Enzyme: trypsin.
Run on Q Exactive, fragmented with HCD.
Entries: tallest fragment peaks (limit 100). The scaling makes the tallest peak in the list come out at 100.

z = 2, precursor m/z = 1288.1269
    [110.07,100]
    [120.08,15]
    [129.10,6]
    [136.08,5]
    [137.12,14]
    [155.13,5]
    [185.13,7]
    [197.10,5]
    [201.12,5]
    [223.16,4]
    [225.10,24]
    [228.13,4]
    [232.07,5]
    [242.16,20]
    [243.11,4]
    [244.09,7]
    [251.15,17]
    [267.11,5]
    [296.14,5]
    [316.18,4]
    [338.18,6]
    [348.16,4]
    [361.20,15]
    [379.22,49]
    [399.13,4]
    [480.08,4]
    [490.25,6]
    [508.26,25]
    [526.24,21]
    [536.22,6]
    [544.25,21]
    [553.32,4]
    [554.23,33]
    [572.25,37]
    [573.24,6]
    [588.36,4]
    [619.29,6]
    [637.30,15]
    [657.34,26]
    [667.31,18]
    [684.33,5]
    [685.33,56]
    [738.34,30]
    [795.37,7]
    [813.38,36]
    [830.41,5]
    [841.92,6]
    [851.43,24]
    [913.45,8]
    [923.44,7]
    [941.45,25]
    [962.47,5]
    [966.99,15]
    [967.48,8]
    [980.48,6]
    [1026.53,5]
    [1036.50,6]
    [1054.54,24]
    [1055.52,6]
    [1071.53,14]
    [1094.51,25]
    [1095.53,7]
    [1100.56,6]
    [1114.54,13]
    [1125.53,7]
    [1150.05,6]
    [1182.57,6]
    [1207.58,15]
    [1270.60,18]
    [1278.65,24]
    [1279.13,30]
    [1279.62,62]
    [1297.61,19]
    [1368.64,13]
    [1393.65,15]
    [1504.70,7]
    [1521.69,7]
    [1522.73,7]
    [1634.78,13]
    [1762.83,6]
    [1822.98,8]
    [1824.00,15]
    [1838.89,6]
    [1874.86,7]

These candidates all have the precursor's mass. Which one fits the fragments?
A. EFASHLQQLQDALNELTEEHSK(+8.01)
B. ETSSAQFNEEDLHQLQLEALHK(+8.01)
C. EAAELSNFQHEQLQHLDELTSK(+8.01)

Candidate A.

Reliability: 0.99
Marked peaks: 110.07 -> imm. H, 120.08 -> imm. F, 137.12 -> y(1)-H2O, 155.13 -> y(1), 185.13 -> int AL, 197.10 -> int SH-CO, 223.16 -> int HL-CO, 225.10 -> int SH, 228.13 -> int LN, 242.16 -> y(2), 244.09 -> int QD, 251.15 -> int HL, 267.11 -> int EH, 296.14 -> int ASH, 338.18 -> int SHL, 348.16 -> b(3), 361.20 -> y(3)-H2O, 379.22 -> y(3), 490.25 -> y(4)-H2O, 508.26 -> y(4), 544.25 -> a(5), 554.23 -> b(5)-H2O, 572.25 -> b(5), 619.29 -> y(5)-H2O, 637.30 -> y(5), 657.34 -> a(6), 667.31 -> b(6)-H2O, 685.33 -> b(6), 738.34 -> y(6), 795.37 -> b(7)-H2O, 813.38 -> b(7), 851.43 -> y(7), 913.45 -> a(8), 923.44 -> b(8)-H2O, 941.45 -> b(8), 962.47 -> y(8)-H2O, 980.48 -> y(8), 1026.53 -> a(9), 1036.50 -> b(9)-H2O, 1054.54 -> b(9), 1094.51 -> y(9), 1114.54 -> y(19)++, 1150.05 -> y(20)++, 1182.57 -> b(10), 1278.65 -> y(11), 1279.13 -> parent-H2O++, 1279.62 -> parent-NH3++, 1297.61 -> b(11), 1368.64 -> b(12), 1393.65 -> y(12), 1504.70 -> y(13)-NH3